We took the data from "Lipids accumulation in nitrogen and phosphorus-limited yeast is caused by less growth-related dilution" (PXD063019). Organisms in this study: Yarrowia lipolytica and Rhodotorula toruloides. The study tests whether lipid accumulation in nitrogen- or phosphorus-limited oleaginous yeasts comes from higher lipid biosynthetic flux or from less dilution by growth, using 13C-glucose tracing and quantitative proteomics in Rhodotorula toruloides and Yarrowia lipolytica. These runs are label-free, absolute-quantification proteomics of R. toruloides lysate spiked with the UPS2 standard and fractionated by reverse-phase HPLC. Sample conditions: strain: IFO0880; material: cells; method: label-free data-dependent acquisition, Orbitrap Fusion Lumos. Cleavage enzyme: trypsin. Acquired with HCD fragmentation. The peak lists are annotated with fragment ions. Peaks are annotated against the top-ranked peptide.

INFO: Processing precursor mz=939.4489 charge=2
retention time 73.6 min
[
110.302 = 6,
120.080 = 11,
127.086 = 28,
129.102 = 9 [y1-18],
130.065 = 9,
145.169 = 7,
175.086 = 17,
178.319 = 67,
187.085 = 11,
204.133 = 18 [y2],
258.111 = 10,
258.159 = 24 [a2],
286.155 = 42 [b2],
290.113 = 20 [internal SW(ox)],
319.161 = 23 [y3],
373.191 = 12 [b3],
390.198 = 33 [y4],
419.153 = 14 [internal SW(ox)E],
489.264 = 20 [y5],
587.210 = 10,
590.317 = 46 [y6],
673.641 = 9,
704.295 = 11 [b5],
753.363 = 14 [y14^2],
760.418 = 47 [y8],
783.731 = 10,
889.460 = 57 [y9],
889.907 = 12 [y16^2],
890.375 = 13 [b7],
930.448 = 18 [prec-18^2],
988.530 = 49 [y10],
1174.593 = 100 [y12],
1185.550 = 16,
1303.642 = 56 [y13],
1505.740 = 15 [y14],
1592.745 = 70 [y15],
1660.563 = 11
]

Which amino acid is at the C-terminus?
It is lysine (K).

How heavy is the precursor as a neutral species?
1876.883 Da; that is (m/z − 1.00728) times 2.

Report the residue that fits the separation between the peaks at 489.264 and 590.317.
It works out to 101.053, which fits threonine (T) (residue mass 101.048).

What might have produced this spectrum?
VWSW(ox)EGEVEGLTVADGK
Estimated confidence: highly likely, 90%

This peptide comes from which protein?
RHTO0S09e07470g1_1 (RHTO0S_09e07470g, A0A061B4D8, Rhodotorula toruloides), residues 392 to 408; the same sequence is also encoded elsewhere (other genes: 5).

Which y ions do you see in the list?
y2, y3, y4, y5, y6, y8, y9, y10, y12, y13, y14, y15 and y16.

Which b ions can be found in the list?
b2, b3, b5 and b7.